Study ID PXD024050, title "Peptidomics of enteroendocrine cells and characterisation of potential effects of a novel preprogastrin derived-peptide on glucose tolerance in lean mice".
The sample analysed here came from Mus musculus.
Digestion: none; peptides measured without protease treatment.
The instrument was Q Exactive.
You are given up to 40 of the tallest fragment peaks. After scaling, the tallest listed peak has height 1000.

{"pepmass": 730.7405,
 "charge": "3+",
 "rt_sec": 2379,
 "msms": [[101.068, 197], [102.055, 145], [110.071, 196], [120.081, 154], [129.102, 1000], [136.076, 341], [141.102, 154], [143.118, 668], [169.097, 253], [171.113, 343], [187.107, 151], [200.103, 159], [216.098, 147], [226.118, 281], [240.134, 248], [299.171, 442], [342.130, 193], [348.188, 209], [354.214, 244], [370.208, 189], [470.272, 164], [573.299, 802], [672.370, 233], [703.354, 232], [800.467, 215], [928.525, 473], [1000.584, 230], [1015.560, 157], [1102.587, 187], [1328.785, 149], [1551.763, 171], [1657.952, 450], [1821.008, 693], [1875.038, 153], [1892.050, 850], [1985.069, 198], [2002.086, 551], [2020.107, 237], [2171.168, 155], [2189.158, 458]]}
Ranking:
1. GLQAYTEVKTVTVKVPQKNS	almost certain, 99%
Mods: none
Monoisotopic mass: 2189.2056 Da
Protein: Aldehyde dehydrogenase, mitochondrial (Aldh2, P47738)
Species: Mus musculus
Measured neutral mass: 2189.200 Da
Order not fixed by the main ion series: G1-L2, T6-V8, K9-V11, T12-V13, P16-Q17, K18-S20
Ion assignments:
y3 348.19
y5 573.30
y6 672.37
y7 800.47
y9 1000.58
y12 1328.79
y15 1657.95
y16 1821.01
y17 1892.05
y18 2020.11
b2 171.11
b3 299.17
b4 370.21
y17-NH3 1875.04
y18-H2O 2002.09
a2 143.12
int QA 200.10
int PQ 226.12
int PQK 354.21
immonium E 102.06
immonium Y 136.08